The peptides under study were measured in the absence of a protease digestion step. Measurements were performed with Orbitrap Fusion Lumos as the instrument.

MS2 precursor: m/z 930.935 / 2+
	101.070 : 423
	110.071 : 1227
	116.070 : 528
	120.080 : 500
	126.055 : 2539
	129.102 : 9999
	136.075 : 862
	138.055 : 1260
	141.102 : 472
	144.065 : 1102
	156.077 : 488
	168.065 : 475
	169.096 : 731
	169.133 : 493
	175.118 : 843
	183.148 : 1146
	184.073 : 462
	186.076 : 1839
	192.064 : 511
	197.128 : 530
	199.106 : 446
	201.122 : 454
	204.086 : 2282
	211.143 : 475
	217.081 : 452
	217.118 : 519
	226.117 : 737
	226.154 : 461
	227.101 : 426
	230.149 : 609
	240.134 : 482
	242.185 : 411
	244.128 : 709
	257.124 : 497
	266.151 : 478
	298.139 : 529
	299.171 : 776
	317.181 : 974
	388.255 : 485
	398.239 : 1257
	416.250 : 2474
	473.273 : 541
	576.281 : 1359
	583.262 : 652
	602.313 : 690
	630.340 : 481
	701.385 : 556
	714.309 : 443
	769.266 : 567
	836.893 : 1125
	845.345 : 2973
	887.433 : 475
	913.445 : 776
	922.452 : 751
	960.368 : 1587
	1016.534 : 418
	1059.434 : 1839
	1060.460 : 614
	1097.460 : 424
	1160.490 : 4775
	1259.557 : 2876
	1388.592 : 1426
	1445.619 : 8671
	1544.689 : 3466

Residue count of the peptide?
Its length is 17 residues.

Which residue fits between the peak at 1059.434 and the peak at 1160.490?
That is a gap of 101.056, so it matches threonine (T) (residue mass 101.048).

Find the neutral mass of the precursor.
1859.855 Da, calculated as (m/z − 1.00728) × 2.

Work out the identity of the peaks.
175.118: y1 +R
583.262: y5
714.309: y6 +M
845.345: y7 +M
960.368: y8 +D
1059.434: y9 +V
1160.490: y10 +T
1259.557: y11 +V
1388.592: y12 +E
1445.619: y13 +G
1544.689: y14 +V
836.893: y15^2 +K
317.181: b3 +STK
416.250: b4 +V
473.273: b5 +G
602.313: b6 +E
701.385: b7 +V
1016.534: b10 +TVD
299.171: b3-H2O
398.239: b4-H2O
388.255: a4
201.122: internal VT
230.149: internal TK
136.075: immonium Y

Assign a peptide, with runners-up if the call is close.
STKVGEVTVDMMYGGMR, probability 99%